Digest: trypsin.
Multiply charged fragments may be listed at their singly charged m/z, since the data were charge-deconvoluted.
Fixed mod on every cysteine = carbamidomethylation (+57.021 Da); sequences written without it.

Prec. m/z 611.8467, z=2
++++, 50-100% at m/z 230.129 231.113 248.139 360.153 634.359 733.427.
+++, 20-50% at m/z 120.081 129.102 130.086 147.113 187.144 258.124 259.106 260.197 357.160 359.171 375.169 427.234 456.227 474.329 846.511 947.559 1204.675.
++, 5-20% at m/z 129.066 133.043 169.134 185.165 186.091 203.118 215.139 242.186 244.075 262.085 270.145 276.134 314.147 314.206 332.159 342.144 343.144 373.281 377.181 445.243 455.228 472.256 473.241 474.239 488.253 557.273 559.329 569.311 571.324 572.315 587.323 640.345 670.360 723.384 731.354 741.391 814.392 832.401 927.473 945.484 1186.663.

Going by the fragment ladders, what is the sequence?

Converting the precursor at m/z 611.8467 (2+) to neutral mass gives 1221.679 Da.

y series, read from the C-terminus, beginning at water plus a proton (19.018):
y1 147.113: +128.095 = K
y2 260.197: +113.084 = L/I
y3 373.281: +113.084 = L/I
y4 474.329: +101.048 = T
y5 634.359: +160.030 = C(+57.02)
y6 733.427: +99.068 = V
y7 846.511: +113.084 = L/I
y8 947.559: +101.048 = T
How far from the last y ion to MH+? 275.13 = possibly F + Q, or K + M(+15.99)

b ladder, read from the N-terminal end, beginning with a proton (1.007):
b2 276.134: +275.127 = possibly F + Q, or K + M(+15.99)
b3 377.181: +101.047 = T

Result: [275.127 Da]TLVCTLLK, incomplete where a mass is shown. L stands for leucine or isoleucine, which have the same mass.

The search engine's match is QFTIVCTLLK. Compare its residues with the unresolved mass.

- QF: calculated 275.127, observed 275.127
The whole peptide comes to 1221.679 Da, against 1221.679 measured.

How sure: firm
Fragment annotation: imm F (120.081), y1-18 (129.102), y1-17 (130.086), imm C(cam) (133.043), y1 (147.113), int(TI-28) (187.144), int(TI) (215.139), y2-18 (242.186), int(CT-18) (244.075), a2 (248.139), b2-18 (258.124), b2-17 (259.106), y2 (260.197), int(CT) (262.085), b2 (276.134), int(TIV) (314.206), int(CTL-18) (357.160), b3-18 (359.171), b3-17 (360.153), y3 (373.281), int(CTL) (375.169), b3 (377.181), b4-18 (472.256), b4-17 (473.241), int(TIVC) (474.239), y4 (474.329), int(CTLL) (488.253), b5-18 (571.324), y5 (634.359), b6-18 (731.354), y6 (733.427), b7-18 (832.401), y7 (846.511), b8-18 (945.484), y8 (947.559)